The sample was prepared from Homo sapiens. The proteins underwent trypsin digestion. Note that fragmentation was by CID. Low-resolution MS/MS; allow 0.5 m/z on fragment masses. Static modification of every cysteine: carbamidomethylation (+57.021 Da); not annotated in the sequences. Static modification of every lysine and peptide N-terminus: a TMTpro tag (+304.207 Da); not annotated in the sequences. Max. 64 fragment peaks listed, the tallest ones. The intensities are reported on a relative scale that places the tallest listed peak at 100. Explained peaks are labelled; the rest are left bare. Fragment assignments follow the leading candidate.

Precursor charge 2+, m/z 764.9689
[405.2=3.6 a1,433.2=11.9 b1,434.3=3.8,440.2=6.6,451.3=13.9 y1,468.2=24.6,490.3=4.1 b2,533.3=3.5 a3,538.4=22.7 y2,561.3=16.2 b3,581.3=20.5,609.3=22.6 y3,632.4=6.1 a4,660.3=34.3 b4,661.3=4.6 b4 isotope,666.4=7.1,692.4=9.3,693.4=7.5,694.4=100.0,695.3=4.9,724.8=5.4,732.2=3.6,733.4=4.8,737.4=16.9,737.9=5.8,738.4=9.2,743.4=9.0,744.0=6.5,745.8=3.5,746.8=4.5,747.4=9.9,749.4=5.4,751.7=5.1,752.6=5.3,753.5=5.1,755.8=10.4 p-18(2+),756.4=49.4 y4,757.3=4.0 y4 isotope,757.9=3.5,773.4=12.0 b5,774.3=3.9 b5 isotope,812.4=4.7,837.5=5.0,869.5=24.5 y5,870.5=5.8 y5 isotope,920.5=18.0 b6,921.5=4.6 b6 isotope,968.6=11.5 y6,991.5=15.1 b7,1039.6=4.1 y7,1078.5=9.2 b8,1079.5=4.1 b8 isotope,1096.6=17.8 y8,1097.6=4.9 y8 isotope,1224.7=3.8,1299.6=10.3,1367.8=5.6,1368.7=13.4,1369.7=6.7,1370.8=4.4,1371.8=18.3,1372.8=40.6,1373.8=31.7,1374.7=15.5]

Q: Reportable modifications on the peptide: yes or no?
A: None to report.

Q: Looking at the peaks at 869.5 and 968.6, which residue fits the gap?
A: The difference is 99.1, which corresponds to valine (V), residue mass 99.1.

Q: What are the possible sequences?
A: QGAVLFASK, 0.99

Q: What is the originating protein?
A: WD repeat-containing protein 11 (WDR11, Q9BZH6), residues 1194 to 1202.

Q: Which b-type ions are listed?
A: b1, b2, b3, b4, b5, b6, b7 and b8.

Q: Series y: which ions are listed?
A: y1, y2, y3, y4, y5, y6, y7 and y8.